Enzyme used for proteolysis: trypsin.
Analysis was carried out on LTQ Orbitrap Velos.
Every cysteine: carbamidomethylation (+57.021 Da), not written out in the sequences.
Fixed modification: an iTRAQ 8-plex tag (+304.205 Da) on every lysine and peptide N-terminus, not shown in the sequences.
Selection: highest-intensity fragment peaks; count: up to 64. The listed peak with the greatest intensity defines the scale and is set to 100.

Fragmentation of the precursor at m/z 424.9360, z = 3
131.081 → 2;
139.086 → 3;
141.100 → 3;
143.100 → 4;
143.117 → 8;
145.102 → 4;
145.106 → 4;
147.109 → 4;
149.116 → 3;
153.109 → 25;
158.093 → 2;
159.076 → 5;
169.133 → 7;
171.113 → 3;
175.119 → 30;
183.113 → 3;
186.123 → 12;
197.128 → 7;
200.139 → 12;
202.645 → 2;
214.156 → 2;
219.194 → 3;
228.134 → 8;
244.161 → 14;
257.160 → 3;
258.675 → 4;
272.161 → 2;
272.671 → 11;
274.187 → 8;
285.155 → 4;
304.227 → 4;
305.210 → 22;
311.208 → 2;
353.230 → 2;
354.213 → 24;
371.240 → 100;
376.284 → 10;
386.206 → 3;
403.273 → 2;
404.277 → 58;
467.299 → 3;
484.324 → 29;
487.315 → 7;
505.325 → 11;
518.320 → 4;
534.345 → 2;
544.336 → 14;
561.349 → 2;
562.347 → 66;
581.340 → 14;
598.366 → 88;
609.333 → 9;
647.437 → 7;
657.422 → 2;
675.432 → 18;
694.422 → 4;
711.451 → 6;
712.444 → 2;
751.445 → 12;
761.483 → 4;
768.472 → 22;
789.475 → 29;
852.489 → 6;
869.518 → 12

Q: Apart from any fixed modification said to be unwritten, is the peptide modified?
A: None to report.

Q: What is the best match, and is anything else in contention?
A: {"VTGLNLPVR": 0.99}

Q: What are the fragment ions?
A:
175.119 → y1
274.187 → y2
371.240 → y3
186.123 → y3²⁺
484.324 → y4
598.366 → y5
711.451 → y6
768.472 → y7
869.518 → y8
404.277 → b1
505.325 → b2
562.347 → b3
675.432 → b4
789.475 → b5
158.093 → y1-NH3
257.160 → y2-NH3
353.230 → y3-H2O
354.213 → y3-NH3
467.299 → y4-NH3
581.340 → y5-NH3
694.422 → y6-NH3
751.445 → y7-NH3
852.489 → y8-NH3
487.315 → b2-H2O
544.336 → b3-H2O
657.422 → b4-H2O
376.284 → a1
647.437 → a4
761.483 → a5
131.081 → int(TG-CO)
143.117 → int(GL-CO)
159.076 → int(TG)
169.133 → int(PV-CO)
171.113 → int(GL)
197.128 → int(PV)
200.139 → int(LN-CO)
228.134 → int(LN)
272.161 → int(TGL)
285.155 → int(GLN)
305.210 → intact tag

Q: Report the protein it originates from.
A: sulfate adenylyltransferase (PHATRDRAFT_42282, B7GA44), residues 155 to 163.

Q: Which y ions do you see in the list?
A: y1, y2, y3, y4, y5, y6, y7 and y8.